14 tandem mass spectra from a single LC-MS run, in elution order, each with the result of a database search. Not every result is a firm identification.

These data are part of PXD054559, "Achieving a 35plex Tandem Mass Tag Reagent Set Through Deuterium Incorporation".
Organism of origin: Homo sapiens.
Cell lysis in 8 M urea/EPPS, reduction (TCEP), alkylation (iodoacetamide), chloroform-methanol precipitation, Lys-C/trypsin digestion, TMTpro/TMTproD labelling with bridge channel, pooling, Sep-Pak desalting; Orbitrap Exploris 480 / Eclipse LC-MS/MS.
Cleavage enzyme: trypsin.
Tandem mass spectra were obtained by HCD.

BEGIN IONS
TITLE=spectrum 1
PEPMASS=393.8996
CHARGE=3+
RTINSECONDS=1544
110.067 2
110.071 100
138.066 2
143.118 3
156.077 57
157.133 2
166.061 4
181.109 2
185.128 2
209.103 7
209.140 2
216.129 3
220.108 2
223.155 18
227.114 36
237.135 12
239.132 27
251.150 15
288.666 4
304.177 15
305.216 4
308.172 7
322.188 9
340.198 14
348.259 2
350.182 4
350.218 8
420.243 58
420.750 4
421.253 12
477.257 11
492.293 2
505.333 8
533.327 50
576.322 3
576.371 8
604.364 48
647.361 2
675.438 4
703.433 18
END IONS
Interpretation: (tmtpro)-DLAVHIAH
Confidence: secure
Lower-ranked matches: none found
Mods: a TMTpro tag on the N-terminus; Elemental formula: C47[13C]7H87N13[15N]2O14; Calculated mass: 1178.6732 Da; Precursor error: +3.2 ppm; Share of listed intensity explained: 93%; Protein match: Alanyl-tRNA editing protein Aarsd1 (AARSD1, Q9BTE6)
Labelled peaks: 156.08 (y1), 227.11 (y2), 340.20 (y3), 477.26 (y4), 239.13 (y4++), 576.32 (y5), 288.67 (y5++), 647.36 (y6), 420.24 (b1), 533.33 (b2), 604.36 (b3), 703.43 (b4), 420.75 (b5++), 138.07 (y1-H2O), 209.10 (y2-H2O), 322.19 (y3-H2O), 505.33 (a2), 576.37 (a3), 675.44 (a4), 157.13 (internal LA-CO), 185.13 (internal LA), 209.14 (internal VH-CO), 223.16 (internal HI-CO), 237.14 (internal VH), 251.15 (internal HI), 308.17 (internal AVH), 350.22 (internal VHI), 421.25 (internal LAVH), 110.07 (Imm-H), 305.22 (cleaved tag)

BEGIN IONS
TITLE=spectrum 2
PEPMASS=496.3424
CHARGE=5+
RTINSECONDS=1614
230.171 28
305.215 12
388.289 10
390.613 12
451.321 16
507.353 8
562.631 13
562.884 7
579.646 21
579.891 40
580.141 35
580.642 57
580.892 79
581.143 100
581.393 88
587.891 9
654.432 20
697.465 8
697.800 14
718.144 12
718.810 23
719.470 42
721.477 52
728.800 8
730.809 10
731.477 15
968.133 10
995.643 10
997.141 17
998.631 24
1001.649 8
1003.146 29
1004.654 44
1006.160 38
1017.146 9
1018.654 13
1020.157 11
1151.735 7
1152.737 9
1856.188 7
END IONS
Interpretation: none found

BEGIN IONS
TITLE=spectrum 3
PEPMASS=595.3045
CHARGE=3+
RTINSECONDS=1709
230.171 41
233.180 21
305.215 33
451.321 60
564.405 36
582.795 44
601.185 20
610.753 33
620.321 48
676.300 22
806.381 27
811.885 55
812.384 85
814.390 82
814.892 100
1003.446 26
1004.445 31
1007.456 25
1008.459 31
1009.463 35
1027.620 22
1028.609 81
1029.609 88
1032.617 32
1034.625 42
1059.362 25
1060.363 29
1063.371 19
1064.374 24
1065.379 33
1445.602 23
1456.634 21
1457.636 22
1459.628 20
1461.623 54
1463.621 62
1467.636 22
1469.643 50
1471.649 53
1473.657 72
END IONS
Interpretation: (tmtpro)-AEDGENYDIK(tmtpro) + a sodium ion in place of a proton (+21.982 Da) (site open)
Confidence: uncertain
Lower-ranked matches: none found
Labelled peaks: 451.32 (y1), 564.41 (y2), 582.80 (y7++), 620.32 (b3), 806.38 (b5), 305.22 (cleaved tag)

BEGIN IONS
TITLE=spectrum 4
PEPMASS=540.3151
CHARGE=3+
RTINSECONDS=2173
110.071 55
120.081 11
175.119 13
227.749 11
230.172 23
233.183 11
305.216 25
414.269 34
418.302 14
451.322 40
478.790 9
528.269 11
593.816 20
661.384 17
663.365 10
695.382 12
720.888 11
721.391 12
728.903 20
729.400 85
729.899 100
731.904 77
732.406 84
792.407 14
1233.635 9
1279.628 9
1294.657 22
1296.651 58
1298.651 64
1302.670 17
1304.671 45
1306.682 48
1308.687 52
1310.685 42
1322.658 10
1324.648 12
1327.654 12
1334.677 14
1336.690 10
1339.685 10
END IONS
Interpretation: unassigned

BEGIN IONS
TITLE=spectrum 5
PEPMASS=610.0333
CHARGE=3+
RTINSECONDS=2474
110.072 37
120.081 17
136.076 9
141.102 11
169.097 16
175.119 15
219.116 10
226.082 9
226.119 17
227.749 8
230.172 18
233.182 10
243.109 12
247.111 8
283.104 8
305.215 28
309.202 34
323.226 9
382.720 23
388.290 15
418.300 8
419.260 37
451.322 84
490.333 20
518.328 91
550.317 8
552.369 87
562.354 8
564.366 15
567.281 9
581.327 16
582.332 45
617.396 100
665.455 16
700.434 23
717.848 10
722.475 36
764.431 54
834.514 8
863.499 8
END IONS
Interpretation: (tmtpro)-NVVM(ox)VNQGLTK(tmtpro) as its M+1 isotope
Confidence: probable
Lower-ranked matches: none found
Mods: a TMTpro tag on the N-terminus, oxidation on M4 and a TMTpro tag on K11; Elemental formula: C67[13C]14H141N17[15N]4O23S; Calculated mass: 1826.0581 Da; Share of listed intensity explained: 61%; Protein match: G2/mitotic-specific cyclin-B1 (CCNB1, P14635)
Labelled peaks: 451.32 (y1), 552.37 (y2), 665.46 (y3), 722.48 (y4), 419.26 (b1), 518.33 (b2), 617.40 (b3), 764.43 (b4), 863.50 (b5), 700.43 (b4-CH4SO), 490.33 (a2), 219.12 (internal VM(ox)-CO), 243.11 (internal NQ), 247.11 (internal VM(ox)), 305.22 (cleaved tag)

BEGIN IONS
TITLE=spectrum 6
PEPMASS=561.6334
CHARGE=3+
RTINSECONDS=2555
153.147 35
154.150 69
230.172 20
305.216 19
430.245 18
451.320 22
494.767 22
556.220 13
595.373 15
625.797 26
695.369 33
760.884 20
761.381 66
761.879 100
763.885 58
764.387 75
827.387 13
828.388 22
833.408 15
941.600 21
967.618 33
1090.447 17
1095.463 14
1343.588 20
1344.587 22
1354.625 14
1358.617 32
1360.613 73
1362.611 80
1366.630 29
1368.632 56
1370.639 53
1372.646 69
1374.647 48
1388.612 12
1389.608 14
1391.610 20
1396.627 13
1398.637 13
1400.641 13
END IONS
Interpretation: no reliable match

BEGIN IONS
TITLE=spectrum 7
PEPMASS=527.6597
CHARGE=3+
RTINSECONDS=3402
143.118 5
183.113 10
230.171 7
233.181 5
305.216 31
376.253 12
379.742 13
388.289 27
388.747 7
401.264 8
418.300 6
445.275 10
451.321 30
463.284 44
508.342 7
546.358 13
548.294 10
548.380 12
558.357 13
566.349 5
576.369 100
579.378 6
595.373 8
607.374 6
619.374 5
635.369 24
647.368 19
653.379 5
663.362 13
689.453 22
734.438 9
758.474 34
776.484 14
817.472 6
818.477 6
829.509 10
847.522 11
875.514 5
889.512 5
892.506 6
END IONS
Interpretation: (tmtpro)-ASLISAVS(-h2o)DK(tmtpro)
Confidence: probable
Lower-ranked matches: none found
Mods: a TMTpro tag on the N-terminus, dehydration on S8 and a TMTpro tag on K10; Elemental formula: C58[13C]14H123N13[15N]4O21; Calculated mass: 1579.9431 Da; Precursor error: +9.0 ppm; Share of listed intensity explained: 64%; Protein match: Tumor susceptibility gene 101 protein (TSG101, Q99816)
Labelled peaks: 451.32 (y1), 566.35 (y2), 635.37 (y3), 734.44 (y4), 892.51 (y6), 376.25 (b1), 463.28 (b2), 576.37 (b3), 689.45 (b4), 776.48 (b5), 847.52 (b6), 445.28 (b2-H2O), 558.36 (b3-H2O), 758.47 (b5-H2O), 829.51 (b6-H2O), 305.22 (cleaved tag)

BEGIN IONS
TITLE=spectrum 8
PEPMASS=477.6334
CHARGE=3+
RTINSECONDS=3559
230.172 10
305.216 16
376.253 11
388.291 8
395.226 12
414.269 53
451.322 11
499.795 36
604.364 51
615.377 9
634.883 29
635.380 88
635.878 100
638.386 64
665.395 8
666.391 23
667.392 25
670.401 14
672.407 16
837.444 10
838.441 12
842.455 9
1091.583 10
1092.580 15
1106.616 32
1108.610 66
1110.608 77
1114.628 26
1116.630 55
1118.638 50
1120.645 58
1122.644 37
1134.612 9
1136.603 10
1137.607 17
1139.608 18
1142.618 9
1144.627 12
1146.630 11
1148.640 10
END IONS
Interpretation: no peptide assigned

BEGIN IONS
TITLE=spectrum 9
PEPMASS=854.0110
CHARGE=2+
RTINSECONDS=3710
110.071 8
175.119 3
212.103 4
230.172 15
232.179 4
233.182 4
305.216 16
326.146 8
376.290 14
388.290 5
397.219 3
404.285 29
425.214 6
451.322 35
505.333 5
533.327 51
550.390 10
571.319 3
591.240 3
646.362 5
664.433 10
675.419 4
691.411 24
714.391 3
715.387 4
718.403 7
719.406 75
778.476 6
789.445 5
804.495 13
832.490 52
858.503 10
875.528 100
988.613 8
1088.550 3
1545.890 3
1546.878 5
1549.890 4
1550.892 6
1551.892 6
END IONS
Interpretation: (tmtpro)-VEWIPNNVK(tmtpro)
Confidence: secure
Lower-ranked matches: none found
Mods: a TMTpro tag on the N-terminus and a TMTpro tag on K9; Elemental formula: C67[13C]14H129N15[15N]4O20; Calculated mass: 1706.0012 Da; Precursor error: +3.6 ppm; Share of listed intensity explained: 82%
Labelled peaks: 451.32 (y1), 550.39 (y2), 664.43 (y3), 778.48 (y4), 875.53 (y5), 988.61 (y6), 404.29 (b1), 533.33 (b2), 719.41 (b3), 832.49 (b4), 858.50 (y5-NH3), 376.29 (a1), 505.33 (a2), 691.41 (a3), 804.50 (a4), 212.10 (internal PN), 326.15 (internal PNN), 425.21 (internal PNNV), 305.22 (cleaved tag)

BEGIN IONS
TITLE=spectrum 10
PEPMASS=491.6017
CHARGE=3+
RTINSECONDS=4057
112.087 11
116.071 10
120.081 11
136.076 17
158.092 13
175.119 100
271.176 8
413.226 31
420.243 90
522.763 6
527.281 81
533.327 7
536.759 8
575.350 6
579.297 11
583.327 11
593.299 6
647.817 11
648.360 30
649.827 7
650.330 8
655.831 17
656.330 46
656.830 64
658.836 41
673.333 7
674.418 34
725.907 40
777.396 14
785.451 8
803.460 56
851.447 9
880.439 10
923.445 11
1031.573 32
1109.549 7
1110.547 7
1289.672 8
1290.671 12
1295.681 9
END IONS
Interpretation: (tmtpro)-DIDEVSSLLR with a sodium ion in place of a proton (+21.982 Da) (unlocalised)
Confidence: probable
Lower-ranked matches: none found
Protein match: T-complex protein 1 subunit theta (CCT8, P50990)
Labelled peaks: 175.12 (y1), 575.35 (y5), 674.42 (y6), 803.46 (y7), 527.28 (y9++), 420.24 (b1), 533.33 (b2), 158.09 (y1-NH3), 271.18 (y2-NH3), 785.45 (y7-H2O), 923.45 (y8-NH3), 880.44 (b5-H2O), 112.09 (Imm-R-NH3)

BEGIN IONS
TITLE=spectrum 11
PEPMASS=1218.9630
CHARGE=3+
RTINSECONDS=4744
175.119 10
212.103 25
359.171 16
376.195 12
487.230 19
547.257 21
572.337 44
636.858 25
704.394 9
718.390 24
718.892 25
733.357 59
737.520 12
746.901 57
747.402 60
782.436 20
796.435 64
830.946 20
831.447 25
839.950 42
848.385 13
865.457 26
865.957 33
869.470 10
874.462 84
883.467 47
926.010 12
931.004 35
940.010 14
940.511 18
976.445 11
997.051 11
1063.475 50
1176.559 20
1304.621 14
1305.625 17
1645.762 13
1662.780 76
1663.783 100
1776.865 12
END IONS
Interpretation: (tmtpro)-K(tmtpro)YQDEYGVSSIIPNFQISQDSVGNSNR as its M+1 isotope
Confidence: secure
Lower-ranked matches: none found
Mods: a TMTpro tag on the N-terminus and a TMTpro tag on K1; Elemental formula: C147[13C]14H251N39[15N]4O53; Calculated mass: 3652.8618 Da; Share of listed intensity explained: 89%; Protein match: E3 ubiquitin-protein ligase RNF138 (RNF138, Q8WVD3)
Labelled peaks: 175.12 (y1), 376.20 (y3), 547.26 (y5), 733.36 (y7), 848.39 (y8), 976.45 (y9), 1063.48 (y10), 1176.56 (y11), 1304.62 (y12), 1662.78 (y15), 737.52 (b1), 572.34 (b4++), 636.86 (b5++), 718.39 (b6++), 746.90 (b7++), 796.44 (b8++), 839.95 (b9++), 883.47 (b10++), 940.01 (b11++), 359.17 (y3-NH3), 1645.76 (y15-NH3), 830.95 (b9-H2O++), 874.46 (b10-H2O++), 931.00 (b11-H2O++), 212.10 (internal PN), 487.23 (internal PNFQ), 718.89 (b6++ isotope), 747.40 (b7++ isotope), 831.45 (b9-H2O++ isotope), 940.51 (b11++ isotope), 1305.63 (y12 isotope), 1663.78 (y15 isotope)

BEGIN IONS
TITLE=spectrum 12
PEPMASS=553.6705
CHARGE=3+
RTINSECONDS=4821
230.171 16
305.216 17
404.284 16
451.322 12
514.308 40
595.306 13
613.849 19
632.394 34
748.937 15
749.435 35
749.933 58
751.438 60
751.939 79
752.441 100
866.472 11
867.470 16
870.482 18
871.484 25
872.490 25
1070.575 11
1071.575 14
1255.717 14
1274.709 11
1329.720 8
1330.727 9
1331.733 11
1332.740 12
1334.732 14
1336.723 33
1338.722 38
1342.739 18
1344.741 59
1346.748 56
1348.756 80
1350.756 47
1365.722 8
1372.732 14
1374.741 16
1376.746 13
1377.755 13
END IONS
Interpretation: no confident match

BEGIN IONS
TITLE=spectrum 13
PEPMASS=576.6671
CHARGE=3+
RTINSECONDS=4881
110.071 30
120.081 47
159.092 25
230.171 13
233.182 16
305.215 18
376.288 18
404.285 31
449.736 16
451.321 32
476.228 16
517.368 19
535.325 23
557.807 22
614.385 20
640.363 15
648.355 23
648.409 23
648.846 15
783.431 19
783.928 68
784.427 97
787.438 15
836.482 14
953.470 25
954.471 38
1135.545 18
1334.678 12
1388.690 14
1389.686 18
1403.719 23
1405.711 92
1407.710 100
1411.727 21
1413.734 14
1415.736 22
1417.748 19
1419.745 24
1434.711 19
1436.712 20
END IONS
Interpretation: (tmtpro)-VILAEFDYK(tmtpro), carrying a sodium ion in place of a proton (+21.982 Da) at an undetermined site
Confidence: favoured
Lower-ranked matches: none found
Labelled peaks: 451.32 (y1), 614.39 (y2), 449.74 (y4++), 404.29 (b1), 517.37 (b2), 376.29 (a1), 120.08 (Imm-F), 305.22 (cleaved tag)

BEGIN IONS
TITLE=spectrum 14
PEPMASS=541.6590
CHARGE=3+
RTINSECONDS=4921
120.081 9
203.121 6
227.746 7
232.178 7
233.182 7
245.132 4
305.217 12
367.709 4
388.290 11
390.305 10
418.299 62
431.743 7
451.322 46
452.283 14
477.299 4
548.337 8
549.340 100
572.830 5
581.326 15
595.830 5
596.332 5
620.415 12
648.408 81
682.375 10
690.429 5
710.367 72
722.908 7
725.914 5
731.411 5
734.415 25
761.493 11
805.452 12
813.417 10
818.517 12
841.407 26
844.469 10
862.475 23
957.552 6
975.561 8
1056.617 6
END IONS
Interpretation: (tmtpro)-IMVLGAN(-nh3)WK(tmtpro)
Confidence: favoured
Lower-ranked matches: none found
Labelled peaks: 451.32 (y1), 734.42 (y3), 367.71 (y3++), 805.45 (y4), 862.48 (y5), 431.74 (y5++), 975.56 (y6), 418.30 (b1), 549.34 (b2), 648.41 (b3), 761.49 (b4), 818.52 (b5), 390.31 (a1), 620.42 (a3), 305.22 (cleaved tag)